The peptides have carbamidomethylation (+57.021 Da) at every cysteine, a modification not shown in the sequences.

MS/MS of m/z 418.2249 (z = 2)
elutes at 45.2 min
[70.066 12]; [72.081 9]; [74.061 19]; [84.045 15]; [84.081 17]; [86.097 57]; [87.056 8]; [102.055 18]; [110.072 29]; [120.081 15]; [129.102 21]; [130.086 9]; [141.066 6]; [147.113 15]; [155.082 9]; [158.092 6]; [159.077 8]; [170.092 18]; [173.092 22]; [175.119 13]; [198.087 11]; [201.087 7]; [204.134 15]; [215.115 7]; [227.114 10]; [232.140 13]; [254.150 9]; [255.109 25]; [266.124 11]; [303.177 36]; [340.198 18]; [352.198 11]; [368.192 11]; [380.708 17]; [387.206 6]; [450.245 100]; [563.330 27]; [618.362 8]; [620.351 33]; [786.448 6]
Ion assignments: y1 +R at 175.119; y2 +G at 232.140; y3 +A at 303.177; y4 +F at 450.245; y5 +L at 563.330; y6 +G at 620.351; y1-NH3 at 158.092; y2-NH3 at 215.115; y7-H2O++ at 352.198; y8-H2O++ at 380.708; b3-H2O at 198.087; b4-H2O at 255.109; b5-H2O at 368.192; a2 at 87.056; internal GT-H2O at 141.066; internal GT at 159.077; imm(T) at 74.061; imm(L/I) at 86.097; imm(F) at 120.081
Peptide call: GGTGLFAGR
How sure: firm, 99%
Also possible: none in contention
Modified residues: none; Elemental formula: C36H58N12O11; Theoretical neutral mass: 834.4348 Da; Precursor mass error: +0.5 ppm; Bond coverage: 6 of 8

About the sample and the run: The sample analysed here came from Segatella baroniae B14. Conditions of this sample: strain: B14; material: cells; medium: M2-B. Digestion: trypsin. The fragmentation method was HCD, and the measurements were made on Q Exactive HF.